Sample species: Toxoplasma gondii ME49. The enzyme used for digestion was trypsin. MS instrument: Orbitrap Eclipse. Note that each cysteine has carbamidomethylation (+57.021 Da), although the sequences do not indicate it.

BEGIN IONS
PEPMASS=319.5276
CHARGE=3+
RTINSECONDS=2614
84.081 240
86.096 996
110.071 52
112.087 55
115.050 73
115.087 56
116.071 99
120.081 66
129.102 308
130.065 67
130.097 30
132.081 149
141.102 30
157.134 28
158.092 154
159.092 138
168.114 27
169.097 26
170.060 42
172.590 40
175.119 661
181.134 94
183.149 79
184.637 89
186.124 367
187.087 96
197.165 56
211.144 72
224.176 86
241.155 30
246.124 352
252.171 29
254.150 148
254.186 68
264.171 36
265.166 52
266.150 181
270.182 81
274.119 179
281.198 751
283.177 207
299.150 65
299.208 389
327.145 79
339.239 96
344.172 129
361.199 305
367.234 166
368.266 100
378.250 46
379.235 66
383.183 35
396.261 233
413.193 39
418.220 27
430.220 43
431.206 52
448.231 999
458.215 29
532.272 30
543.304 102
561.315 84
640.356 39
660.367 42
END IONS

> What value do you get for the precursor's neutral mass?
The value is 955.561 Da, the product of (m/z − 1.00728) and 3.

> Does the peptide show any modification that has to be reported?
Modifications to report: none.

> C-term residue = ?
The residue is arginine (R).

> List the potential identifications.
GKLPLSWR, 0.99

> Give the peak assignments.
immonium K-NH3 (84.081); immonium L/I (86.096); immonium R-NH3 (112.087); b3-H2O++ (141.102); y1-NH3 (158.092); immonium W (159.092); b2-H2O (168.114); b2-NH3 (169.097); y2-NH3++ (172.590); y1 (175.119); internal LP-CO (183.149); b2 (186.124); internal LP (211.144); internal SW-CO (246.124); internal SW (274.119); b3-H2O (281.198); b3 (299.208); internal KLP (339.239); y2-NH3 (344.172); y2 (361.199); a4 (368.266); b4-H2O (378.250); b4-NH3 (379.235); b4 (396.261); y3-H2O (430.220); y3-NH3 (431.206); y3 (448.231); y4-H2O (543.304); y4 (561.315); y5-H2O (640.356)

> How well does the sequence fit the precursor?
Taking 319.5274 as the calculated m/z, the error equals +0.7 ppm.

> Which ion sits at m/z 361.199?
Assignment for m/z 361.199: y2, i.e. the last 2 residues (WR), charge 1+.